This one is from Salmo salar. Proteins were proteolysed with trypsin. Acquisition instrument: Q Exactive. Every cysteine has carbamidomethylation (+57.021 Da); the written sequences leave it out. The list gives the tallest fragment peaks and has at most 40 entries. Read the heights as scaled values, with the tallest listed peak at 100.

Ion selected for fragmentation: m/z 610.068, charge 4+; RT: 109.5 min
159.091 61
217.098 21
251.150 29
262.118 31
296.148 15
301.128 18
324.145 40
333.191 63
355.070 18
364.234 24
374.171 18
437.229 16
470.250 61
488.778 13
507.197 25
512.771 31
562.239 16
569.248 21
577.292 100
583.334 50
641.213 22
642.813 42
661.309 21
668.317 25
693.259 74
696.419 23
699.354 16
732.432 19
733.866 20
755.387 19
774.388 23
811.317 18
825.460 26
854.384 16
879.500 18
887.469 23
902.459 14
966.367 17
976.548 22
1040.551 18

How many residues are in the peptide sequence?
Peptide length = 19 residues.

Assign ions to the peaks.
b9²⁺ 577.292, y2 333.191, y3 470.250, W immonium 159.091, y4 583.334, b10²⁺ 642.813, int HW 324.145, b2 262.118, b8²⁺ 512.771, int LH 251.150, y6 825.460, int LLH 364.234, y5 696.419, b7 887.469, b6 774.388, b5 661.309, b12-H2O²⁺ 733.866, int YH 301.128, y8 1040.551, int EMI 374.171, b11²⁺ 699.354, b4 562.239, int IHW 437.229, int HW-CO 296.148

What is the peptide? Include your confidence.
- FNYHVLLHEMISQEIIHWK 99%

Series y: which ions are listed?
y2, y3, y4, y5, y6 and y8.

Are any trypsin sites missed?
No missed sites.

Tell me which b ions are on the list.
b2, b4, b5, b6, b7, b8, b9, b10 and b11.